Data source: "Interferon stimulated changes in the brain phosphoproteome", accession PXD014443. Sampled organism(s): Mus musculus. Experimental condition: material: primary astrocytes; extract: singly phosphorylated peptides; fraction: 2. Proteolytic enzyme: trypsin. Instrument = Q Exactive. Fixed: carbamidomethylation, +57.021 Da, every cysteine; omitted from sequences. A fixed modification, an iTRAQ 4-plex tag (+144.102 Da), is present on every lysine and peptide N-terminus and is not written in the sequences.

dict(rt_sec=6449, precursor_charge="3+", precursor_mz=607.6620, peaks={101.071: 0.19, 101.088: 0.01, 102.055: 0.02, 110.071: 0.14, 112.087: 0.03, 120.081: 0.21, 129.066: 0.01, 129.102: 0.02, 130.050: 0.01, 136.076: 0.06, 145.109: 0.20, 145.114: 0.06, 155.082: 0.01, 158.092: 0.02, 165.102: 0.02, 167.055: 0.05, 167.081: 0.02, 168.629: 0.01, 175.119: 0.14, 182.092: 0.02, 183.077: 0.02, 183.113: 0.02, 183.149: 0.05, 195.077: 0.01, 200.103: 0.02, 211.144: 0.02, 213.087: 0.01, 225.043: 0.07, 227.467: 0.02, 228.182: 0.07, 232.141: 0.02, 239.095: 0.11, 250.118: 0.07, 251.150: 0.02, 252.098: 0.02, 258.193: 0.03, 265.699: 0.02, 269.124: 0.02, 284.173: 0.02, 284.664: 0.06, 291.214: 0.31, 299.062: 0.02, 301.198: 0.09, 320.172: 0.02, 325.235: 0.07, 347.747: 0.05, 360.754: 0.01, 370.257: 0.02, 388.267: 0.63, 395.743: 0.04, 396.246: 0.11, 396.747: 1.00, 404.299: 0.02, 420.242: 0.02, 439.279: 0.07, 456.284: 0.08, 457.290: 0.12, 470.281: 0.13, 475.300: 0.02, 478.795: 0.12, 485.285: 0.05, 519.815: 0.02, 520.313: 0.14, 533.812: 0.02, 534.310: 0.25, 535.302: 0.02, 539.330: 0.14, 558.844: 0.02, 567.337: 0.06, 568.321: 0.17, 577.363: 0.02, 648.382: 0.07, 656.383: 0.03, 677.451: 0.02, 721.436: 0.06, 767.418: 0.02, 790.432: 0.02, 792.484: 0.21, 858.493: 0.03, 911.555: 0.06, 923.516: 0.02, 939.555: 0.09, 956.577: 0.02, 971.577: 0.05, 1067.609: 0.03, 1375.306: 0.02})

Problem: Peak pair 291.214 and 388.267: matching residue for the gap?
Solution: Delta = 97.053; match: proline (P) (residue mass 97.053).

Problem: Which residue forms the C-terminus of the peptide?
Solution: K, lysine.

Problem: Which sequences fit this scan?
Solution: LKFDFQAQS[+79.9663]PK, high, 99%

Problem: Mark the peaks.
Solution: 291.214: y1 | 388.267: y2 | 258.193: b1 | 265.699: b2 2+ | 677.451: b3 | 792.484: b4 | 396.747: b4 2+ | 939.555: b5 | 470.281: b5 2+ | 1067.609: b6 | 534.310: b6 2+ | 370.257: y2-H2O | 457.290: y3-H3PO4 | 656.383: y5-H3PO4 | 911.555: a5 | 200.103: int. QA | 535.302: int. KFD | 101.071: Imm-Q | 120.081: Imm-F | 145.109: tag ion

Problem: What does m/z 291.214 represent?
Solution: It is y1 at m/z 291.214: the last residue (K), charge 1+.

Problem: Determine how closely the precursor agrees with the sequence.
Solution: Using the theoretical m/z of 607.6606, one obtains an error of +2.3 ppm.

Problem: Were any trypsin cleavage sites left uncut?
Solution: Missed cleavages: 1; C-terminal to K2.